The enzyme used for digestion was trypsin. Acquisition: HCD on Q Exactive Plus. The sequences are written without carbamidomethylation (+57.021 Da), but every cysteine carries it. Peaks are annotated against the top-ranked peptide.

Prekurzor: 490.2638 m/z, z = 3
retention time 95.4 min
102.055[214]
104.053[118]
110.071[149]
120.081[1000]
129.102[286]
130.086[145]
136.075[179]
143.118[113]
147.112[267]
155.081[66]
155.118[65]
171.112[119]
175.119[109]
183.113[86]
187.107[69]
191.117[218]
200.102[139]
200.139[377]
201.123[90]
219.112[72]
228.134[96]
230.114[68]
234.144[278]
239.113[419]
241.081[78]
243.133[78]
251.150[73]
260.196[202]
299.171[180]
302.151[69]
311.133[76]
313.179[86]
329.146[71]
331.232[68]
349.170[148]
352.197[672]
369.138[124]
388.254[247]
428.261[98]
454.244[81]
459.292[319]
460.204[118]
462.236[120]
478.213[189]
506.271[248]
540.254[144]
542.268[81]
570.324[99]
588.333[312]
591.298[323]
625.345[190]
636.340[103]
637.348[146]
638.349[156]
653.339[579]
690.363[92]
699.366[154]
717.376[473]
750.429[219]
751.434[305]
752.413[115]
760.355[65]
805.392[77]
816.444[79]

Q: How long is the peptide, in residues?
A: Peptide length = 14 residues.

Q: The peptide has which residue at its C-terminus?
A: K = lysine.

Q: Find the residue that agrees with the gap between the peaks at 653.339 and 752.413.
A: They sit 99.074 apart, and that matches valine (V) (residue mass 99.068).

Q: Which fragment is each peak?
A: 147.11 (y1), 260.20 (y2), 331.23 (y3), 388.25 (y4), 459.29 (y5), 588.33 (y6), 717.38 (y7), 816.44 (y8), 239.11 (b2), 352.20 (b3), 506.27 (b5), 653.34 (b6), 752.41 (b7), 129.10 (y1-18), 130.09 (y1-17), 699.37 (y7-18), 625.35 (a6), 155.08 (internal PG), 200.10 (internal AGA), 251.15 (internal HL), 302.15 (internal PGF), 329.15 (internal Q[Deamidated]AGA), 102.06 (imm(E)), 110.07 (imm(H)), 120.08 (imm(F))

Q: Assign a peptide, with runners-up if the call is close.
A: {"THLPGFVEQ[Deamidated]AGALK": "confident"}

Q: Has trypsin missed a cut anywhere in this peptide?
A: None were missed.

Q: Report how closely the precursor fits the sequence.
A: Calculated m/z 490.2647 implies an error of -1.8 ppm.